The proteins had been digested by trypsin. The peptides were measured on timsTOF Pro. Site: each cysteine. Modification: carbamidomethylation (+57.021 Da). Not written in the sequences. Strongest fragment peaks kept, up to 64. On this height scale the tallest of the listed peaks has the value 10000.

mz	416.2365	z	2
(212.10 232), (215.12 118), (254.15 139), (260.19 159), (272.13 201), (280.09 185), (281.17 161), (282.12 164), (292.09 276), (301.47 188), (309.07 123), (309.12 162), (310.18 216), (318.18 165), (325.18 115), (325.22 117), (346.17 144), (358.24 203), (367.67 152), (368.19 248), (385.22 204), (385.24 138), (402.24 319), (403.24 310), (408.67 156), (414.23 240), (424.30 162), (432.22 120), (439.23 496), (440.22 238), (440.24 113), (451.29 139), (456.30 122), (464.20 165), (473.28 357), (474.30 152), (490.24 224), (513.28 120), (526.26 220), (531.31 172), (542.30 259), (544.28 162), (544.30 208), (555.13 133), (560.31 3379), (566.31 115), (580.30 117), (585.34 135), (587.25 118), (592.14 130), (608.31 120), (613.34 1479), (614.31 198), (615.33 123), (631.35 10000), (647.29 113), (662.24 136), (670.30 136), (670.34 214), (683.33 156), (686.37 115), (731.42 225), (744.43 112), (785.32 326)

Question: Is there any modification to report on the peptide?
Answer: No.

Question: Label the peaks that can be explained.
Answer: 254.15 b3-H2O+ | 272.13 y2-NH3+ | 385.22 y3-NH3+ | 402.24 y3+ | 473.28 y4+ | 542.30 y5-H2O+ | 560.31 y5+ | 613.34 y6-H2O+ | 631.35 y6+ | 744.43 y7+

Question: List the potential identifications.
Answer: SIASALNR
Confidence: very high, 99%